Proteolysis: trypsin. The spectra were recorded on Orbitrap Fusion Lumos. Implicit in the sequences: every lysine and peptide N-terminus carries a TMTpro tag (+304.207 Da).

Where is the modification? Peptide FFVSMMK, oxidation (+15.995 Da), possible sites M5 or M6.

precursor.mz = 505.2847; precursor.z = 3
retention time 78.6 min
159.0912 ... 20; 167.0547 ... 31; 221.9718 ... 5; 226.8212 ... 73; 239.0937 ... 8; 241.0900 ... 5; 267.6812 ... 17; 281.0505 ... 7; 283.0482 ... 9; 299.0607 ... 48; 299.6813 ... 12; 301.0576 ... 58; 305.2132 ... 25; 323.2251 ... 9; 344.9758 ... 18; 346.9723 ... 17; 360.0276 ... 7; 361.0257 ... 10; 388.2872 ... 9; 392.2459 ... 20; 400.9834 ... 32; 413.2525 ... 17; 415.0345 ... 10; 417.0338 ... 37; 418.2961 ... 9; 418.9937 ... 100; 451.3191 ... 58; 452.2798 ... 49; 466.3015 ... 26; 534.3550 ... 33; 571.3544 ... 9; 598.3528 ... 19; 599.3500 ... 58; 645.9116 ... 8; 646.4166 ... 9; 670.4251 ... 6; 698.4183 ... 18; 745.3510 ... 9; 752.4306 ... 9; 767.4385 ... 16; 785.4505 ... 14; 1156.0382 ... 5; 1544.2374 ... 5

The site is M6, and the peptide is written FFVSMM[+15.9949]K. The ions y2²⁺ at 299.6813 and y2 at 598.3528 fit M6 and not M5.

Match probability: 99%
Assigned peaks: b2 at 599.3500; y1 at 451.3191; b1 at 452.2798; y2-CH4SO at 534.3550; cleaved tag at 305.2132; y2 at 598.3528; b3 at 698.4183; y2-CH4SO²⁺ at 267.6812; b4-H2O at 767.4385; b4 at 785.4505; y2²⁺ at 299.6813; a2 at 571.3544; y4-CH4SO at 752.4306; a3 at 670.4251